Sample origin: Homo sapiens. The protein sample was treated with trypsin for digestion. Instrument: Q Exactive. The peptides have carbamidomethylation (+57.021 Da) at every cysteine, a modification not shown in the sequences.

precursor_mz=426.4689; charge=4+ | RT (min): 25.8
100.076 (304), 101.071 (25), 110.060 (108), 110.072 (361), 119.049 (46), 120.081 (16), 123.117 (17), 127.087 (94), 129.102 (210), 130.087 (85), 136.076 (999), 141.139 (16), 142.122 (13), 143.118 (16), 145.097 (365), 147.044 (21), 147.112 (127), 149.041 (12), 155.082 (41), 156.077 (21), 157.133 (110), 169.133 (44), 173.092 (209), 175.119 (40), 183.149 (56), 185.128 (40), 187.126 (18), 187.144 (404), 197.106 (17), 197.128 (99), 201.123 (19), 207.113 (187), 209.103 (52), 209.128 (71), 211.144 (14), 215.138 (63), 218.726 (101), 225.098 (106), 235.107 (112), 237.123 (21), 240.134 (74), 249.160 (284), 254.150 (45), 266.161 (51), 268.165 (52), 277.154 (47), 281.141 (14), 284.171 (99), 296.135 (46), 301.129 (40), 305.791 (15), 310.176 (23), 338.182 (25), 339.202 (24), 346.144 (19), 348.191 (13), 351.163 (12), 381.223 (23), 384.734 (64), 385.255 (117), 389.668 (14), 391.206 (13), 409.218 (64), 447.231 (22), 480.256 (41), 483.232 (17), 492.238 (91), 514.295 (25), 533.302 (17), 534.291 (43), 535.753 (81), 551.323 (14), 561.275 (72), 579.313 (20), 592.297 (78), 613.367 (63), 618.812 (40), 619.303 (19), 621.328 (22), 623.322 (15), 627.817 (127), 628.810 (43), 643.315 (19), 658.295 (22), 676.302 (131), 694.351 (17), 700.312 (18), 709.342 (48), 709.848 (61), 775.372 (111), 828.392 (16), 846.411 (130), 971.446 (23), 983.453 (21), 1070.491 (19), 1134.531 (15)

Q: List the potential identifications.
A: ATLYALSHAVN(deam)NYHK
Est. probability: 98%

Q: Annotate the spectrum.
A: H immonium = 110.072, y(1)-H2O = 129.102, y(1)-NH3 = 130.087, Y immonium = 136.076, a(2) = 145.097, y(1) = 147.112, b(2)-H2O = 155.082, int AL-CO = 157.133, b(2) = 173.092, int AL = 185.128, int TL-CO = 187.144, int TL-H2O = 197.128, int LS = 201.123, int YA-CO = 207.113, int HA = 209.103, int TL = 215.138, int SH = 225.098, int YA = 235.107, int LY-CO = 249.160, y(2)-H2O = 266.161, b(3)-H2O = 268.165, int LY = 277.154, y(4)^2 = 281.141, y(2) = 284.171, int SHA = 296.135, int YH = 301.129, int LSH = 338.182, int LYA = 348.191, int ALSH = 409.218, y(3) = 447.231, y(8)^2 = 492.238, y(9)^2 = 535.753, y(4) = 561.275, y(10)^2 = 592.297, y(11)-H2O^2 = 618.812, y(11)-NH3^2 = 619.303, y(11)^2 = 627.817, b(12)^2 = 628.810, y(5) = 676.302, y(12)^2 = 709.342, y(12)^2 isotope = 709.848, y(6) = 775.372, y(7) = 846.411, y(8) = 983.453, y(9) = 1070.491

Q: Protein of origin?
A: Apolipoprotein B-100 (APOB, P04114), residues 440 to 454.

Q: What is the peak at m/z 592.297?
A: The annotation at m/z 592.297 is y(10)^2, which stands for the last 10 residues (LSHAVNNYHK), charge 2+.

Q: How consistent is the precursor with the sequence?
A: The error is -0.6 ppm, given a calculated m/z of 426.4691.